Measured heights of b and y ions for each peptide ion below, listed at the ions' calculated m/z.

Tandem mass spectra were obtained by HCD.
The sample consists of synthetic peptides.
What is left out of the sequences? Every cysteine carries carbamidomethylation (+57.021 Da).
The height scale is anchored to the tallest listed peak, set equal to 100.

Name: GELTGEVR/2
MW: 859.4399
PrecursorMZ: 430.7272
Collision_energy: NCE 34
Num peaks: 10
175.119 25 y1
187.071 43 b2
274.187 20 y2
281.153 2 y5++
300.155 5 b3
401.203 4 b4
403.230 6 y3
460.251 62 y4
561.299 100 y5
674.383 47 y6

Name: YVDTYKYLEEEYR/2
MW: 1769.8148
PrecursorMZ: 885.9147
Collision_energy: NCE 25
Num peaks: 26
175.119 5 y1
263.139 19 b2
338.182 40 y2
378.166 14 b3
467.225 14 y3
479.214 25 b4
565.280 5 y8++
596.267 26 y4
642.277 24 b5
646.812 9 y9++
697.335 51 y10++
725.310 30 y5
754.849 77 y11++
770.372 12 b6
804.383 17 y12++
838.394 40 y6
933.435 25 b7
1001.457 100 y7
1046.519 13 b8
1129.552 54 y8
1175.562 13 b9
1292.616 16 y9
1304.604 4 b10
1393.663 5 y10
1433.647 17 b11
1508.690 13 y11

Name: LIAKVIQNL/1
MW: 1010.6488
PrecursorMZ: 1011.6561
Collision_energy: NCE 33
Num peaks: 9
227.175 31 b2
298.213 21 b3
426.307 29 b4
525.376 100 b5
638.460 46 b6
714.451 10 y6
766.519 12 b7
785.488 13 y7
880.561 5 b8

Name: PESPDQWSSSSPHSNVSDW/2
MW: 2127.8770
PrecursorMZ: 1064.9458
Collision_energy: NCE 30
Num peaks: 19
205.097 20 y1
227.103 81 b2
314.135 100 b3
526.214 52 b5
654.273 34 b6
812.337 33 b15++
840.352 31 b7
844.358 26 y7
861.871 19 b16++
908.382 17 y16++
941.411 70 y8
951.898 12 y17++
962.901 24 b18++
1028.443 18 y9
1115.475 15 y10
1202.507 24 y11
1289.539 46 y12
1422.592 14 b13
1475.619 28 y13

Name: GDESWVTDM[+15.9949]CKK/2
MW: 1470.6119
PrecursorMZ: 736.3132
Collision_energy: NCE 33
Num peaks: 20
147.113 8 y1
173.056 35 b2
275.208 8 y2
302.098 22 b3
389.130 24 b4
399.678 2 y6++
435.238 14 y3
449.212 5 y7++
542.252 12 y8++
575.210 9 b5
582.274 26 y4
585.768 18 y9++
650.289 9 y10++
674.278 4 b6
697.301 23 y5
707.802 2 y11++
798.348 100 y6
897.417 83 y7
1083.496 23 y8
1170.528 11 y9

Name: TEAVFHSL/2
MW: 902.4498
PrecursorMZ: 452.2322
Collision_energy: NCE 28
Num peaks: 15
110.071 12 immonium H
132.102 4 y1
219.134 5 y2
231.098 84 b2
301.668 3 y5++
302.135 21 b3
337.187 1 y6++
343.169 1 b6++
356.193 41 y3
401.203 2 b4
503.261 36 y4
602.330 22 y5
673.367 100 y6
685.330 1 b6
802.409 13 y7

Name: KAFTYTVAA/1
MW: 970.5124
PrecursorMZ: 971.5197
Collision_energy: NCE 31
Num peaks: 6
347.208 36 b3
448.255 52 b4
611.319 63 b5
712.366 80 b6
811.435 100 b7
882.472 48 b8

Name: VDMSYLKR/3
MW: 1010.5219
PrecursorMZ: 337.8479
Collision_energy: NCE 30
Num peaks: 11
175.119 32 y1
215.103 3 b2
290.184 7 y4++
303.214 14 y2
333.700 19 y5++
399.221 10 y6++
416.298 31 y3
456.734 7 y7++
579.361 34 y4
666.393 100 y5
797.434 2 y6